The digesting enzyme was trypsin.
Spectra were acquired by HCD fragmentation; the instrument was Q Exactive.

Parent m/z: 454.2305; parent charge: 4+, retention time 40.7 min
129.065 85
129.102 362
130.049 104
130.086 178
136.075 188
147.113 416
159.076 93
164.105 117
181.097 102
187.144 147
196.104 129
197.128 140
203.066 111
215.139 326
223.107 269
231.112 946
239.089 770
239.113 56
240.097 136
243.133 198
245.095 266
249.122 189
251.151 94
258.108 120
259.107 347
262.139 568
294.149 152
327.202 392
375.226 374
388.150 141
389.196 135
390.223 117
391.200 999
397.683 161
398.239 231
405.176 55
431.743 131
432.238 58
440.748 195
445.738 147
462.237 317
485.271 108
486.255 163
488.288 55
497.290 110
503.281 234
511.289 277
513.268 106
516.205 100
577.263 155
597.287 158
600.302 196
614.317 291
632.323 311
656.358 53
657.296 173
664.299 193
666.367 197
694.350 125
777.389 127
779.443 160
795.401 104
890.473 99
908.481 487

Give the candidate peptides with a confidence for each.
ITHKGEIEIESDAPM(ox)K
Probability: 99%

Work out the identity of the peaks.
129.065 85 unassigned
129.102 362 y1-H2O+
130.049 104 unassigned
130.086 178 y1-NH3+
136.075 188 unassigned
147.113 416 y1+
159.076 93 unassigned
164.105 117 y3-CH4SO++
181.097 102 unassigned
187.144 147 a2+
196.104 129 y3++
197.128 140 b2-H2O+
203.066 111 unassigned
215.139 326 b2+
223.107 269 y4-NH3++
231.112 946 unassigned
239.089 770 unassigned
239.113 56 unassigned
240.097 136 unassigned
243.133 198 unassigned
245.095 266 unassigned
249.122 189 unassigned
251.151 94 unassigned
258.108 120 unassigned
259.107 347 unassigned
262.139 568 unassigned
294.149 152 y2+
327.202 392 y3-CH4SO+
375.226 374 unassigned
388.150 141 unassigned
389.196 135 unassigned
390.223 117 b7++
391.200 999 y3+
397.683 161 unassigned
398.239 231 y4-CH4SO+
405.176 55 unassigned
431.743 131 unassigned
432.238 58 unassigned
440.748 195 unassigned
445.738 147 b8-H2O++
462.237 317 y4+
485.271 108 unassigned
486.255 163 unassigned
488.288 55 unassigned
497.290 110 unassigned
503.281 234 unassigned
511.289 277 b9++
513.268 106 y5-CH4SO+
516.205 100 unassigned
577.263 155 y5+
597.287 158 unassigned
600.302 196 y6-CH4SO+
614.317 291 unassigned
632.323 311 unassigned
656.358 53 unassigned
657.296 173 unassigned
664.299 193 y6+
666.367 197 unassigned
694.350 125 unassigned
777.389 127 unassigned
779.443 160 b7+
795.401 104 unassigned
890.473 99 b8-H2O+
908.481 487 b8+

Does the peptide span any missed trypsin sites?
Number missed: 1, directly after K4.